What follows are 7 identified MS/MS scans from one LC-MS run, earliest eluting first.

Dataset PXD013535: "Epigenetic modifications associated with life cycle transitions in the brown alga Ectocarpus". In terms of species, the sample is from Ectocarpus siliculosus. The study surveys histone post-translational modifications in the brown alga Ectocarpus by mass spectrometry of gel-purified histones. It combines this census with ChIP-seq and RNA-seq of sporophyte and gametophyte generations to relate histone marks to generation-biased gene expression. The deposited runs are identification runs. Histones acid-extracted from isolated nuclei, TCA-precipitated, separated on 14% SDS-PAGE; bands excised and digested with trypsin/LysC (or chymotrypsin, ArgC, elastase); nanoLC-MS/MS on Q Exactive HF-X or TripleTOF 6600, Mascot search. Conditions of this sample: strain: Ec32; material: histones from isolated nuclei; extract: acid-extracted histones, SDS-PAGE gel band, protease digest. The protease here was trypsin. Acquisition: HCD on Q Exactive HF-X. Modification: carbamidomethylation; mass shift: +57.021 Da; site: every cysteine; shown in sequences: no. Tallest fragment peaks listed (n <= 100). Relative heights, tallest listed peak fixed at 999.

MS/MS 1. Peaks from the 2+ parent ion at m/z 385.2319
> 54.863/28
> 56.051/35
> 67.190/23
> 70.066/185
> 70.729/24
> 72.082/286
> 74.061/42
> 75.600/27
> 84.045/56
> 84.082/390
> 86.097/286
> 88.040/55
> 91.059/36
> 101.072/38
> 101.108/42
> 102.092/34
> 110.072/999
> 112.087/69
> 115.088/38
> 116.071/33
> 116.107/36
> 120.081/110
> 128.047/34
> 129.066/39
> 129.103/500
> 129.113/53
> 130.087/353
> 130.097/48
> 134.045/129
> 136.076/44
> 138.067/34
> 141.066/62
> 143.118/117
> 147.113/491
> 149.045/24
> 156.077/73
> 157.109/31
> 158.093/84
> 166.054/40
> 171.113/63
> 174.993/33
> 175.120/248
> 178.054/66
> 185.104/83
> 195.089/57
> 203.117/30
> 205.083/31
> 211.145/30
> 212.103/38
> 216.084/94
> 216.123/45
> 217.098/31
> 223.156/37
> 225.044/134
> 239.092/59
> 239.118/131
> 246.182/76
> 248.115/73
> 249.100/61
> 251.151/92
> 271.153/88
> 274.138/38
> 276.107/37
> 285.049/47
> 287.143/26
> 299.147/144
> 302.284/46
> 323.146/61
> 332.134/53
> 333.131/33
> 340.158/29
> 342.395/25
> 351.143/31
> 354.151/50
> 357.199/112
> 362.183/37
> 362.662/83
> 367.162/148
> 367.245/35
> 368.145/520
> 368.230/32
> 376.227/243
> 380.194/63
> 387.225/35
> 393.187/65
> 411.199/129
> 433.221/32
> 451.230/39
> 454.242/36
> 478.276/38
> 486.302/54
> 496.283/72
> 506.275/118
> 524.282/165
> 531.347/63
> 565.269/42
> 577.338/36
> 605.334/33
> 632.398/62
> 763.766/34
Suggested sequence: HTTALVK
Confidence: 0.99
Mods: none | Error: -0.2 ppm | Stretches of unproven order: none
Peaks accounted for:
- immonium H, 110.07
- y1-H2O, 129.10
- y1, 147.11
- immonium K-NH3, 84.08
- y1-NH3, 130.09
- immonium L/I, 86.10
- immonium V, 72.08
- p-H2O(2+), 376.23
- b5, 524.28
- b2, 239.12
- b4, 411.20
- b5-H2O, 506.28
- y2, 246.18
- b4-H2O, 393.19
- y5, 531.35
- y6, 632.40
- immonium K, 101.11
- immonium T, 74.06
- int TTA, 274.14
- int TTAL, 387.23
- b6-H2O, 605.33
- b3, 340.16

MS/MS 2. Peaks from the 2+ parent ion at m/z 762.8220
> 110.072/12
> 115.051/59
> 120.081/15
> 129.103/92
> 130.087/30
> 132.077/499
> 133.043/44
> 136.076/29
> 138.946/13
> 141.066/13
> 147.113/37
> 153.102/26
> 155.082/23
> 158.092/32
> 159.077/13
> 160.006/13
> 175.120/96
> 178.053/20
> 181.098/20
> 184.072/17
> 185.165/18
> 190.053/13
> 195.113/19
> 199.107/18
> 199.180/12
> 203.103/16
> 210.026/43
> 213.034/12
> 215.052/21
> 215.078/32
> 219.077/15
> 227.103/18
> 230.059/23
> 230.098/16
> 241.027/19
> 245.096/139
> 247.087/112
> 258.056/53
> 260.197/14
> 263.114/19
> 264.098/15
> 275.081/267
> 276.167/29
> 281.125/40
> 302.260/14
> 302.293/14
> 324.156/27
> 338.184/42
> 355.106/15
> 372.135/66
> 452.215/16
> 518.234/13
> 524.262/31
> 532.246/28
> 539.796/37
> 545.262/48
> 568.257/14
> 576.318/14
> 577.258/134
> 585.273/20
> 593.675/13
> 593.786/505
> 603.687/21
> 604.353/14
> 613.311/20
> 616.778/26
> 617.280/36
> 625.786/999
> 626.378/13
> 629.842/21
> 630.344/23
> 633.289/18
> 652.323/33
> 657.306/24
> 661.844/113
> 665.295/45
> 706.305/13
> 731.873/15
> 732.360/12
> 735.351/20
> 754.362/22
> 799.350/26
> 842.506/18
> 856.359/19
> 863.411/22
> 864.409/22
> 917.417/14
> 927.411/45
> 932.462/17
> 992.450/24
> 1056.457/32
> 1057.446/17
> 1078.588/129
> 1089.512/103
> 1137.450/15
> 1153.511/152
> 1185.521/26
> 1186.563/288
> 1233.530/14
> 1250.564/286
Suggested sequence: NCPPEQM[Oxidation]QWYR
Confidence: 0.99
Mods: oxidation on M7 | Error: +0.6 ppm | Stretches of unproven order: N1-C2
Peaks accounted for:
- y9(2+), 625.79
- y9-CH4SO(2+), 593.79
- y9-CH4SO, 1186.56
- y9, 1250.56
- b2, 275.08
- y8, 1153.51
- y8(2+), 577.26
- a2, 247.09
- y8-CH4SO, 1089.51
- y1, 175.12
- b3, 372.14
- b2-NH3, 258.06
- y8-CH4SO(2+), 545.26
- y6, 927.41
- immonium C(cam), 133.04
- y2, 338.18
- y9-NH3(2+), 617.28
- y4, 652.32
- y1-NH3, 158.09
- y7, 1056.46
- y3, 524.26
- immonium Y, 136.08
- int PPE, 324.16
- y5, 799.35
- y9-H2O(2+), 616.78
- y6-CH4SO M+1, 864.41
- y6-CH4SO, 863.41
- int PP, 195.11
- int PE-CO, 199.11
- int PE, 227.10
- int PPEQ, 452.22
- b3-NH3, 355.11
- y8-H2O(2+), 568.26
- y9-NH3, 1233.53

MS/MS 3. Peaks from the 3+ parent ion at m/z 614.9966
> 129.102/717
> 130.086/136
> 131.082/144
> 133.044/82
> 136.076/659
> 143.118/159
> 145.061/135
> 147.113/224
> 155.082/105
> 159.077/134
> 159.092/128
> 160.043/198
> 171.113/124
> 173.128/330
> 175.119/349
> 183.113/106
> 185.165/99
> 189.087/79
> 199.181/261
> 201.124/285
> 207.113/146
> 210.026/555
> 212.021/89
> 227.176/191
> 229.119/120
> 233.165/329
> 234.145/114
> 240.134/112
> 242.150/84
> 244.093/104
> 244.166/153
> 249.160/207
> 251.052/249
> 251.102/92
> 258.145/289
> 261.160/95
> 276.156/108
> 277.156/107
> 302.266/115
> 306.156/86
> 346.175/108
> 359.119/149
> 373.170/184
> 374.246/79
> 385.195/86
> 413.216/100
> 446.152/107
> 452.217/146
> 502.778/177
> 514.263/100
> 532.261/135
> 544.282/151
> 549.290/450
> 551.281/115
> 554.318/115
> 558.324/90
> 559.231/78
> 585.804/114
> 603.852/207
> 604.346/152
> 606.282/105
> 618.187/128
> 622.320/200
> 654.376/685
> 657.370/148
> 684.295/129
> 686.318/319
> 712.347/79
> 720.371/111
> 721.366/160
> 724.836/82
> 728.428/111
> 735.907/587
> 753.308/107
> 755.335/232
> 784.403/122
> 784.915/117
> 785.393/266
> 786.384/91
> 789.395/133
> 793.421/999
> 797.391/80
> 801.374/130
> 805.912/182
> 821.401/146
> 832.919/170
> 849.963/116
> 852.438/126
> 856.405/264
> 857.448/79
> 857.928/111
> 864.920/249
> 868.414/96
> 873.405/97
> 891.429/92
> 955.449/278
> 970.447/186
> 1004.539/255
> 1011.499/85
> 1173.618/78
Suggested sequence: SGLDYTVVRPGALTHEK
Confidence: 0.99
Mods: none | Error: +2.4 ppm | Stretches of unproven order: S1-G2, V8-L13
Peaks accounted for:
- y14(2+), 793.42
- y1-H2O, 129.10
- y12(2+), 654.38
- immonium Y, 136.08
- y13(2+), 735.91
- b3, 258.15
- y1, 147.11
- y11(2+), 603.85
- b4, 373.17
- y3(2+), 207.11
- y1-NH3, 130.09
- b2, 145.06
- y14-NH3(2+), 784.92
- y15(2+), 849.96
- y10(2+), 554.32
- b3-H2O, 240.13
- y2, 276.16
- y4, 514.26
- y3, 413.22
- int GAL, 242.15

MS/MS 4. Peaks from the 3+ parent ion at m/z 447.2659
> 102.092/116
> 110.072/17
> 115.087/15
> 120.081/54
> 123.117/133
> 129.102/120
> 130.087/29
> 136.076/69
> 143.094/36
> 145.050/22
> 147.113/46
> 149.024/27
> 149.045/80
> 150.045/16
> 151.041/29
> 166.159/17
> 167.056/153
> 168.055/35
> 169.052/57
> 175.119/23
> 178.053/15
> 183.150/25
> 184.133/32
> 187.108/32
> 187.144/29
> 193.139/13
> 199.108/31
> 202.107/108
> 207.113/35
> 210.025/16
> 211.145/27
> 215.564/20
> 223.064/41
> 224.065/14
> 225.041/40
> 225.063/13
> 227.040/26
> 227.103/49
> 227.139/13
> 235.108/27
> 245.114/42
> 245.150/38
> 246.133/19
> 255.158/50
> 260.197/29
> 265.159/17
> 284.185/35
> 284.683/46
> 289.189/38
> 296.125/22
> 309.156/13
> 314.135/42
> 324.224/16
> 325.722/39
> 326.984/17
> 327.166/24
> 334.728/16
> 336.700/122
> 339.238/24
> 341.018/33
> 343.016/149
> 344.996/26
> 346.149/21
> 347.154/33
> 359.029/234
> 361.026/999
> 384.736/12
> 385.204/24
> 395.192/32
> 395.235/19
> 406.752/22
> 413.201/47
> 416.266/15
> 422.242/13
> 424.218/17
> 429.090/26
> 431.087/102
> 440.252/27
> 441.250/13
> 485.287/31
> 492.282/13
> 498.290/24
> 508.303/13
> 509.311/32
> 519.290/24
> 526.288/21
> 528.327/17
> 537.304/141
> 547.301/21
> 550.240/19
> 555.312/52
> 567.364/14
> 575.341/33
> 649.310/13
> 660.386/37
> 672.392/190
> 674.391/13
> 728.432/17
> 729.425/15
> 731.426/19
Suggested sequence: ESKPIIPESVLK
Confidence: 0.90
Mods: none | Error: +0.0 ppm | Stretches of unproven order: E1-I5, E8-V10
Peaks accounted for:
- y6, 672.39
- b5-H2O, 537.30
- y6(2+), 336.70
- y1-H2O, 129.10
- b5, 555.31
- y1, 147.11
- y5, 575.34
- y2, 260.20
- y1-NH3, 130.09
- b3-H2O, 327.17
- b4-H2O, 424.22

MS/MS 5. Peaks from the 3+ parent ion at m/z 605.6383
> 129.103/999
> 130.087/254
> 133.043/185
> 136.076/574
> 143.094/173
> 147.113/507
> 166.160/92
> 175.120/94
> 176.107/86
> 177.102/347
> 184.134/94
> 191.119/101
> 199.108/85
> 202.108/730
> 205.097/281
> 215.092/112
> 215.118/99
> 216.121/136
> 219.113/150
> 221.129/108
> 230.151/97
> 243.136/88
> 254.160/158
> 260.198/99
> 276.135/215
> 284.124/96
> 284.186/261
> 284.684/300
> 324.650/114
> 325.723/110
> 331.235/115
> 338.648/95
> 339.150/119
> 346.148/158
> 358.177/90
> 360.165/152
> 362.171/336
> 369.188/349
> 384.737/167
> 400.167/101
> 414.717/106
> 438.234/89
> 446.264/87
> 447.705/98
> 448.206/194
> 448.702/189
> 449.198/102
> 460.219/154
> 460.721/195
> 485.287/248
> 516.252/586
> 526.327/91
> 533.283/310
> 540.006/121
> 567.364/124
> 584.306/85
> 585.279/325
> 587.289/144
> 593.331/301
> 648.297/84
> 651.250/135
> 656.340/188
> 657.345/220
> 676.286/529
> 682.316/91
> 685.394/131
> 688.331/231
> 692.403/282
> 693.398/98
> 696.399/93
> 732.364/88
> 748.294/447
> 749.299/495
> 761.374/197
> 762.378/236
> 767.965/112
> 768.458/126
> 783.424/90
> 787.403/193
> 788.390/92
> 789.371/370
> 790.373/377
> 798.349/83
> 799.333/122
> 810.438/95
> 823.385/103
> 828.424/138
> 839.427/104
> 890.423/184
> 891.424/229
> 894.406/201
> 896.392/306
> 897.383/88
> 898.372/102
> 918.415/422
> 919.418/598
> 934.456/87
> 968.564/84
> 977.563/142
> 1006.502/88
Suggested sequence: [Acetyl]-ASTKPTYNAM[Oxidation]VFDAIK
Confidence: 0.90
Mods: acetylation on the N-terminus and oxidation on M10 | Error: +0.6 ppm | Stretches of unproven order: A1-A9
Peaks accounted for:
- y1-H2O, 129.10
- immonium Y, 136.08
- y1, 147.11
- y10-H2O(2+), 585.28
- y5, 593.33
- y6, 692.40
- y1-NH3, 130.09
- y3, 331.24
- y7, 839.43
- y2, 260.20
- y4-NH3(2+), 215.12
- b3-H2O, 284.12
- y9-H2O, 1006.50
- y4, 446.26
- p-CH4SO(3+), 584.31
Looks chimeric with: GFAFVSYYQK, 2+, precursor 605.30. Ions: b2 205.10, b3 276.14, y3 438.23, y5 688.33, y6 787.40

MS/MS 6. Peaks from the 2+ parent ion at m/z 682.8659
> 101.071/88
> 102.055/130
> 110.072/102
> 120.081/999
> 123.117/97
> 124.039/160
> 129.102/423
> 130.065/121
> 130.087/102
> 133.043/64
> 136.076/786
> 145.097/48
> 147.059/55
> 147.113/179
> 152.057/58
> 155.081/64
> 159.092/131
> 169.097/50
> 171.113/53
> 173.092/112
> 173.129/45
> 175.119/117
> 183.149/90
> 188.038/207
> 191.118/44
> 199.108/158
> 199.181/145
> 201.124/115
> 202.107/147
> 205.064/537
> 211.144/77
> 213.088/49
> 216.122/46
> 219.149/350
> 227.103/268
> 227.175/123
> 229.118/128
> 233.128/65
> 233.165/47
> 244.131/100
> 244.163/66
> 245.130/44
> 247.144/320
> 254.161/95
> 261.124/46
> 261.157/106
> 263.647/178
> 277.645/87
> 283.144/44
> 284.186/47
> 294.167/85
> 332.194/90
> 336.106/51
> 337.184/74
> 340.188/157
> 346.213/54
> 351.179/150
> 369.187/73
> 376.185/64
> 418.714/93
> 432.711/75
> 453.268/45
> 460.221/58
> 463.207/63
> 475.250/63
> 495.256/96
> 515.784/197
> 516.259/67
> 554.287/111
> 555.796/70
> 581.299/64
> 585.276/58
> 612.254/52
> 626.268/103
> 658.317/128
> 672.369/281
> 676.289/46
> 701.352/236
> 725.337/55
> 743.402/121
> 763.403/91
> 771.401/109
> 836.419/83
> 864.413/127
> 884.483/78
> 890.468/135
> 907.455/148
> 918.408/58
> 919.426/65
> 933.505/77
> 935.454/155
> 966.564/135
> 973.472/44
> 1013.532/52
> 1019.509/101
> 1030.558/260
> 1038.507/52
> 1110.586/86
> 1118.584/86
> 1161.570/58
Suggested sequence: FVVEFAPAAAASGK
Confidence: 0.90
Mods: none | Error: +2.7 ppm | Stretches of unproven order: F1-V2, P7-G13
Peaks accounted for:
- immonium F, 120.08
- y1-H2O, 129.10
- a2, 219.15
- b2, 247.14
- y8, 672.37
- y1, 147.11
- y10, 890.47
- immonium E, 102.06
- y9, 743.40
- y1-NH3, 130.09
- y11, 1019.51
- y12, 1118.58
- int VEF, 376.19
- b4, 475.25
- b3, 346.21
Looks chimeric with: RHPYFYAPELLYYANK, 3+, precursor 682.35. Ions: y2 261.16, b2 294.17, y3 332.19, y4 495.26, b4 554.29, y5 658.32, b5 701.35, y6 771.40, b6 864.41, y7 884.48, b7 935.45, y8 1013.53, y9 1110.59

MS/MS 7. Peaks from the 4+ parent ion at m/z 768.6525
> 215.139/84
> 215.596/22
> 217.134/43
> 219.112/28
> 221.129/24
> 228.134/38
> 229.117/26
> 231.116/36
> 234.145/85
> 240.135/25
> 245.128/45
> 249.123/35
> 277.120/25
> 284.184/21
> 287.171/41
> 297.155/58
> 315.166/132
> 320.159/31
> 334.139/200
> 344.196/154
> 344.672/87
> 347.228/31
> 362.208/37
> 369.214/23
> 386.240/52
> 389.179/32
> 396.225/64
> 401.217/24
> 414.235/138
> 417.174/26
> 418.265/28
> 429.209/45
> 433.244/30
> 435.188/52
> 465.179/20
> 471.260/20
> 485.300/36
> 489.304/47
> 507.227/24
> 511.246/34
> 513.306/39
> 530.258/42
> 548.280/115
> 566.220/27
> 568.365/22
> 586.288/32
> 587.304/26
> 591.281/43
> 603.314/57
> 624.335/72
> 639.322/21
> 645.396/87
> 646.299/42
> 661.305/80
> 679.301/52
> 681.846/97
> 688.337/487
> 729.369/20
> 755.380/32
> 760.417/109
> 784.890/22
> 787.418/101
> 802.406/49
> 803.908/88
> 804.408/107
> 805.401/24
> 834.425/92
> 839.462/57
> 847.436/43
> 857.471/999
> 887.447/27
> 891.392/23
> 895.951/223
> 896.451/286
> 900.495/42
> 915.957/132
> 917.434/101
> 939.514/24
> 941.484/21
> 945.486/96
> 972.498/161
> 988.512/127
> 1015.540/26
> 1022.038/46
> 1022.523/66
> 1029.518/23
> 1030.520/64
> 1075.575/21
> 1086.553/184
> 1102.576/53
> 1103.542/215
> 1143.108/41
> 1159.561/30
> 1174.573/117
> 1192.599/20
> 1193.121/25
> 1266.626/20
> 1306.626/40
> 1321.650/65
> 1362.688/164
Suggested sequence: KPMGLVLEEDERGNVYIVEIVPGSNASR
Confidence: 0.90
Mods: none | Error: +1.7 ppm | Stretches of unproven order: K1-N14, I20-V21, G23-R28
Peaks accounted for:
- y7, 688.34
- b19(2+), 1086.55
- b17(2+), 972.50
- b16(2+), 915.96
- b15(2+), 834.43
- y7(2+), 344.67
- b18(2+), 1022.04
- y2-NH3, 245.13
- y6, 591.28
- y9, 900.50
- b14(2+), 784.89